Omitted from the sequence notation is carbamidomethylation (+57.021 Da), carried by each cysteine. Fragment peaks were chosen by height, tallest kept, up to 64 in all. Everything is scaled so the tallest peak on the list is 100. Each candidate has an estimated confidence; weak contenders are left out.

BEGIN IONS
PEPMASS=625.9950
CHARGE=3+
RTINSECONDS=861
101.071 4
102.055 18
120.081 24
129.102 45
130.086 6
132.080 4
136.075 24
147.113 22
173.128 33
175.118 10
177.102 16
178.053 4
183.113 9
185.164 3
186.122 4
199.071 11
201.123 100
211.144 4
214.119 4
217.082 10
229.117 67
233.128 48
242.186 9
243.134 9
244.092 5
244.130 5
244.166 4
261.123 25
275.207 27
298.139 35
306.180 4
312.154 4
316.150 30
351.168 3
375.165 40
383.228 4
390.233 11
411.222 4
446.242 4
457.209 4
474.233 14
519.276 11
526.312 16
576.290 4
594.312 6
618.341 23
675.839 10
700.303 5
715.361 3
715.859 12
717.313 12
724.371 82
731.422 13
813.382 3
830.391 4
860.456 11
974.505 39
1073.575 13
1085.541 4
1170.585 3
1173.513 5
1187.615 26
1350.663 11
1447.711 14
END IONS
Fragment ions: 147.113 y1 +K; 275.207 y2 +K; 390.233 y3 +D; 519.276 y4 +E; 618.341 y5 +V; 731.422 y6 +I; 860.456 y7 +E; 974.505 y8 +N; 1073.575 y9 +V; 1187.615 y10 +N; 594.312 y10 2+; 1350.663 y11 +Y; 675.839 y11 2+; 1447.711 y12 +P; 724.371 y12 2+; 229.117 b2 +VE; 316.150 b3 +S; 129.102 y1-H2O; 130.086 y1-NH3; 1170.585 y10-NH3; 715.361 y12-H2O 2+; 715.859 y12-NH3 2+; 298.139 b3-H2O; 411.222 b4-H2O; 201.123 a2; 186.122 int. NV-CO; 199.071 int. ES-H2O; 211.144 int. LP; 214.119 int. NV; 217.082 int. ES; 233.128 int. PY-CO; 243.134 int. EI; 244.092 int. NE; 244.130 int. DK; 261.123 int. PY; 375.165 int. PYN; 474.233 int. PYNV; 717.313 int. PYNVNE; 102.055 imm(E); 136.075 imm(Y)
Candidate peptides:
  VESLPYNVNEIVEDKK, probability 99%
Mods: none
Elemental formula: C83H134N20O29
Theoretical neutral mass: 1874.9626 Da
Mass error: +0.3 ppm
Share of listed intensity explained: 82%
Bond coverage: 14 of 15
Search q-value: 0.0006
Protein: Methylcrotonoyl-CoA carboxylase subunit alpha, mitochondrial (mccA, Q54KE6)
Location: 678-693
Observed mass: 1874.963 Da
Order taken from the database: V1-E2

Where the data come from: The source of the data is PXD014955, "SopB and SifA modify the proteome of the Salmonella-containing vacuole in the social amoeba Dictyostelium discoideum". Species in the dataset: Dictyostelium discoideum and Salmonella enterica subsp. enterica serovar Typhimurium str. 14028S. Recorded for this sample: fraction: gel slice 4. The protease here was trypsin. Setup: Q Exactive, HCD.